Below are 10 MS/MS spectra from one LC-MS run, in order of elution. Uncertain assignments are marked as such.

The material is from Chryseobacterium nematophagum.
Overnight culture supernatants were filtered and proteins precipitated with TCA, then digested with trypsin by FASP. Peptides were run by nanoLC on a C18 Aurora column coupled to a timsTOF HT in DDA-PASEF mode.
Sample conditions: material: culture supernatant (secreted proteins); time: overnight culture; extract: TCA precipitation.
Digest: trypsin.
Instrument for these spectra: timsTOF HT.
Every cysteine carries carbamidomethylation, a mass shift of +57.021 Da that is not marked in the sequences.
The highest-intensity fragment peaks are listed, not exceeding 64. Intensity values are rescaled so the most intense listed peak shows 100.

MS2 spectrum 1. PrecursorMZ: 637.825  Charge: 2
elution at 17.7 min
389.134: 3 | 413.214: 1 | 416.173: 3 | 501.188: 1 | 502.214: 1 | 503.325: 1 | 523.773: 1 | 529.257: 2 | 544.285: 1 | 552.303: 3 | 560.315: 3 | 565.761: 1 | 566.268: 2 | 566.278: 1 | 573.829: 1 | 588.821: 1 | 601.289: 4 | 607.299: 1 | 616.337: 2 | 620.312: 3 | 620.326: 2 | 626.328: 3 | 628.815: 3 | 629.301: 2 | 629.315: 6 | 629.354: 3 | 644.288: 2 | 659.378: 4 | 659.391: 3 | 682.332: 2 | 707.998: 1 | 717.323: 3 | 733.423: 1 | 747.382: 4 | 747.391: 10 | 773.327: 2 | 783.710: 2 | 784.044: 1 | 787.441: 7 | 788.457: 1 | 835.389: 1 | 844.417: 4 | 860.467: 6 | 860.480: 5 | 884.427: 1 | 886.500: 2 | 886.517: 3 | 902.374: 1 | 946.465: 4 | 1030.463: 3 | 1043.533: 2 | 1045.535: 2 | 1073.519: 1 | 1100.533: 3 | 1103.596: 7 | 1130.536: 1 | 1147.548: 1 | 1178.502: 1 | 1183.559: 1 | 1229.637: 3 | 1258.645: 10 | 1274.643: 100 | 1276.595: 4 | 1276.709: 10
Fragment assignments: no assignments
Peptide candidates: none found

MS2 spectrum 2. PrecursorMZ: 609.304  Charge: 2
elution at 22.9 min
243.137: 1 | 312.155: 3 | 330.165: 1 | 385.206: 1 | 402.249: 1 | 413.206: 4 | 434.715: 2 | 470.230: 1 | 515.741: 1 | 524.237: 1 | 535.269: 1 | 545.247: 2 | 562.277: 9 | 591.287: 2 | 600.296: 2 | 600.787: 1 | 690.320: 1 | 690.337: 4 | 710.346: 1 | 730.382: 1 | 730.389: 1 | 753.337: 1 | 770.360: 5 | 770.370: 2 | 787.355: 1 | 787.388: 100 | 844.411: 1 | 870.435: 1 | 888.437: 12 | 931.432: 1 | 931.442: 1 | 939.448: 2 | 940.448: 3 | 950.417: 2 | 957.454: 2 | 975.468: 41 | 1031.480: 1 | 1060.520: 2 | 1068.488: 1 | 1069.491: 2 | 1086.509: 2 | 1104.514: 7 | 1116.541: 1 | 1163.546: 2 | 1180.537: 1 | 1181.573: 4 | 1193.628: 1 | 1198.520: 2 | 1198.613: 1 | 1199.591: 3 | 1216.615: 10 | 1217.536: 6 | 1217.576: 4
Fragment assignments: no assignments
Peptide candidates: no peptide assigned

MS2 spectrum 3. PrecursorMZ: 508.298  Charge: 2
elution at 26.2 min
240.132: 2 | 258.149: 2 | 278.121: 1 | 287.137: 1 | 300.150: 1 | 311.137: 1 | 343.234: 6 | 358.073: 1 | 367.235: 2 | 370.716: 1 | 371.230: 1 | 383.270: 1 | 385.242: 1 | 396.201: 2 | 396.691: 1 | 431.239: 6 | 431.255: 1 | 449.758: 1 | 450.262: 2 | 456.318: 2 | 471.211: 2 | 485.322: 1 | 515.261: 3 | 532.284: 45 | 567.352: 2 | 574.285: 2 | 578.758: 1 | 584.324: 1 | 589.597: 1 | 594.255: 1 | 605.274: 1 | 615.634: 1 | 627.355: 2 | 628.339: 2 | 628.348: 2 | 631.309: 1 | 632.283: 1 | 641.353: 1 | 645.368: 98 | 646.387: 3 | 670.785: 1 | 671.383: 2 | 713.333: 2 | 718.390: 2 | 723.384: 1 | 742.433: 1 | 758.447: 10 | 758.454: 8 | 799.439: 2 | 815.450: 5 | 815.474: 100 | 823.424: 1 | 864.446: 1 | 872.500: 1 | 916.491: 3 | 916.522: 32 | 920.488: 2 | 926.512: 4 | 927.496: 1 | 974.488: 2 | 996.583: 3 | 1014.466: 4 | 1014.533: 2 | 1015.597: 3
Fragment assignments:
y4	532.28
y5 +I	645.37
y6 +L	758.45
y7 +G	815.47
b4	371.23
y4-NH3	515.26
y5-H2O	627.36
y5-NH3	628.34
b3-H2O	240.13
a4	343.23
precursor	1015.60
Peptide candidates:
#1 SIGLIDNKR (0.80)
#2 anything else (0.20)

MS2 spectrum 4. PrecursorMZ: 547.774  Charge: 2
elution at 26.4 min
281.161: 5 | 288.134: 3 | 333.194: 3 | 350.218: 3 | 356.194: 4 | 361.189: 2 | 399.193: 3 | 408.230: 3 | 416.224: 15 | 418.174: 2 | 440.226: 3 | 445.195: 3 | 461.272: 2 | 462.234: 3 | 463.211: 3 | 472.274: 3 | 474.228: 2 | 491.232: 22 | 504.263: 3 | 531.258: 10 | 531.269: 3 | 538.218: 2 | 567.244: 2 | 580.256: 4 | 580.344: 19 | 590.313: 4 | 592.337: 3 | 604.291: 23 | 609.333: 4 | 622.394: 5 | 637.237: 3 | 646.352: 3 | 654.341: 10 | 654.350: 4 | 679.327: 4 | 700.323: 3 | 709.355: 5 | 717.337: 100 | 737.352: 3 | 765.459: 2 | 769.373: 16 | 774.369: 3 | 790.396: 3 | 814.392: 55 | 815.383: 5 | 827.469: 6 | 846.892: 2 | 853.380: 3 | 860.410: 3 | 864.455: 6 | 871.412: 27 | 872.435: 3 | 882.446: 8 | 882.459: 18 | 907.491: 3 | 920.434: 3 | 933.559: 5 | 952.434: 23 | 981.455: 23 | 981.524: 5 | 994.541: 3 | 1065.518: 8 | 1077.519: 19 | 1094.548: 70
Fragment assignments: no assignments
Peptide candidates: no confident match

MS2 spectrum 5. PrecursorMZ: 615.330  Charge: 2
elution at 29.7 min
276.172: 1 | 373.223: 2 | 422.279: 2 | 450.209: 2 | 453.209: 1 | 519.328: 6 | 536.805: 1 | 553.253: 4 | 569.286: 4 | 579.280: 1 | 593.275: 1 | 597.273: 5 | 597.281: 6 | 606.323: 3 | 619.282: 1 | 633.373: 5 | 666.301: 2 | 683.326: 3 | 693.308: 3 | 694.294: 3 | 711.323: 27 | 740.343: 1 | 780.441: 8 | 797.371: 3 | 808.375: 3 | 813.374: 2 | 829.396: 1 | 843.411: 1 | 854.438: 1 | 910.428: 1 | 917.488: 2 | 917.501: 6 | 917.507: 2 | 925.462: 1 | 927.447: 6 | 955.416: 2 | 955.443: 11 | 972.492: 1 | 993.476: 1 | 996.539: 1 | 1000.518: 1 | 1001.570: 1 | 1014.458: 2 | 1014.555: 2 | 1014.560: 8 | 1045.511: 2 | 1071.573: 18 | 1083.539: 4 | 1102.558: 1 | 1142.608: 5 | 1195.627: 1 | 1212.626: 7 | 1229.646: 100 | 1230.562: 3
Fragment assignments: no assignments
Peptide candidates: no confident match

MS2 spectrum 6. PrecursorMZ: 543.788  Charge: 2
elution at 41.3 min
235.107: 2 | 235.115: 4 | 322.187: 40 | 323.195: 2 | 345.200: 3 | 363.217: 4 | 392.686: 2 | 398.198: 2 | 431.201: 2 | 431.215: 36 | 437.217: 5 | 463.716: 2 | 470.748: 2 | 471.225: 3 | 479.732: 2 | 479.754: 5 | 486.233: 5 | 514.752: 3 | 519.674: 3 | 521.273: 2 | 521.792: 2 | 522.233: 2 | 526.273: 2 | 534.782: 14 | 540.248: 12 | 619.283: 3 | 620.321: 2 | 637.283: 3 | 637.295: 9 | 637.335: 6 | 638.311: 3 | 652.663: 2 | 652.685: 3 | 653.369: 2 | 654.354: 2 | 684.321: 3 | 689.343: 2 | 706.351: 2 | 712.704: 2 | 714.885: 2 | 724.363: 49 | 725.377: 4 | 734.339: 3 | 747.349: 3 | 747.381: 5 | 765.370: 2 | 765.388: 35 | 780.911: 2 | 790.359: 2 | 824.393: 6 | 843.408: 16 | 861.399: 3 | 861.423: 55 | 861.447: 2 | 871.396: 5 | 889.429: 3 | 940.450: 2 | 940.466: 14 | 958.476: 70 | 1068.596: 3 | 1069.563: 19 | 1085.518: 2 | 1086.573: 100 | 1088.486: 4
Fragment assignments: no assignments
Peptide candidates: unassigned

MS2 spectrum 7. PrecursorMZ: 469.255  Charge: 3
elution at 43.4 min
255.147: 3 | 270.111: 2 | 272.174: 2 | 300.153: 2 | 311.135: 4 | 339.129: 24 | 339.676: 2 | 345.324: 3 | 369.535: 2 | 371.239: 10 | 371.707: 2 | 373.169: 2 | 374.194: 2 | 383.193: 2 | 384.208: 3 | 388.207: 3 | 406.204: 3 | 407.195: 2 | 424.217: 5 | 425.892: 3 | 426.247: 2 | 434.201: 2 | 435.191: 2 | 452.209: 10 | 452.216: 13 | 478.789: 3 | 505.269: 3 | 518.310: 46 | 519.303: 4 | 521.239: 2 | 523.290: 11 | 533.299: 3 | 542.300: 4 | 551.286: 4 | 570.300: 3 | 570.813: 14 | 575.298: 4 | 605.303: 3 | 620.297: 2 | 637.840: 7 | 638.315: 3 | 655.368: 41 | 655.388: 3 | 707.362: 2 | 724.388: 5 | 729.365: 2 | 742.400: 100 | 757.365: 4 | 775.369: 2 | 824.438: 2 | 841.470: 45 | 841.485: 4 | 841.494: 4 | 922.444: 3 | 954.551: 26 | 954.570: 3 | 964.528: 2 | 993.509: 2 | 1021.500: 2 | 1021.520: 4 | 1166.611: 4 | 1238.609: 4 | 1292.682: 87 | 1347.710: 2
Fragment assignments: no assignments
Peptide candidates: no reliable match

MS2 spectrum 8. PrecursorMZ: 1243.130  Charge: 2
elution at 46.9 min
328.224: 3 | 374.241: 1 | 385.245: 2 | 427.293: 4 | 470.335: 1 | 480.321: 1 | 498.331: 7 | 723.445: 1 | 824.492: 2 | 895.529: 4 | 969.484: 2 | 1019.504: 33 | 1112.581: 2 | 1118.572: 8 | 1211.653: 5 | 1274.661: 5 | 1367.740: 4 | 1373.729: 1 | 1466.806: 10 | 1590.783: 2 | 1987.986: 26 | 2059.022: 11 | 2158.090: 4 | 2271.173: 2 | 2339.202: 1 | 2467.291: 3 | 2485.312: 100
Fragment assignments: no assignments
Peptide candidates: none found
A peptide near this m/z would explain some peaks: TLIVAPQTAGCVGVVPM[Oxidation]QCLQVK/2 at m/z 1243.14, with b3 328.22, y3 374.24, b4 427.29, b5 498.33, b7 723.45, b8 824.49, b9 895.53, y8 1019.50, b11 1112.58, y9 1118.57, b12 1211.65, y11 1274.66, b14 1367.74, y12 1373.73, b15 1466.81, y14 1590.78, y18 1987.99, y19 2059.02, y20 2158.09, y21 2271.17, b22 2339.20

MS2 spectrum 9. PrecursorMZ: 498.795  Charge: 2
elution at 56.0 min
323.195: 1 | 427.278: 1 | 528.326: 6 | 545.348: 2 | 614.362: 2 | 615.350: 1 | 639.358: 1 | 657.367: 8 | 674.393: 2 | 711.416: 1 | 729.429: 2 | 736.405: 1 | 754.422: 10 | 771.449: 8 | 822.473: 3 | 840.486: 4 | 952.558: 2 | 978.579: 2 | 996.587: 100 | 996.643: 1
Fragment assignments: no assignments
Peptide candidates: unassigned

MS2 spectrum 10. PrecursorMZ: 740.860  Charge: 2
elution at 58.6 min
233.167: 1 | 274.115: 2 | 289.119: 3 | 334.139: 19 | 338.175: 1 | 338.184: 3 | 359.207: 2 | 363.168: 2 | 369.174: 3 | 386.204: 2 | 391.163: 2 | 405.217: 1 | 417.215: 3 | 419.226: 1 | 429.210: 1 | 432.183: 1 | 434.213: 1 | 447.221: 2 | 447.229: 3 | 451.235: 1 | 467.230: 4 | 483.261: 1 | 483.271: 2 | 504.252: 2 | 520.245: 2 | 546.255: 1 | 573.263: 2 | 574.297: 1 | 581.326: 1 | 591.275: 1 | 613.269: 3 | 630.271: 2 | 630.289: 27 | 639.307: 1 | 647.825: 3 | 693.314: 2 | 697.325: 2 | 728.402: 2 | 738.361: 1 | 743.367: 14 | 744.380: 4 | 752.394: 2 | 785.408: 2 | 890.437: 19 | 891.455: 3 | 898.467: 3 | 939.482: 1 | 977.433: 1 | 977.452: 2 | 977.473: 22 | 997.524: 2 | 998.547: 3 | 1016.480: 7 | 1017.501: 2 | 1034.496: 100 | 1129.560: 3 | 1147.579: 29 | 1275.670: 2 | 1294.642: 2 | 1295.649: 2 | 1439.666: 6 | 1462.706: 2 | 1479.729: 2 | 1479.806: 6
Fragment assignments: no assignments
Peptide candidates: no reliable match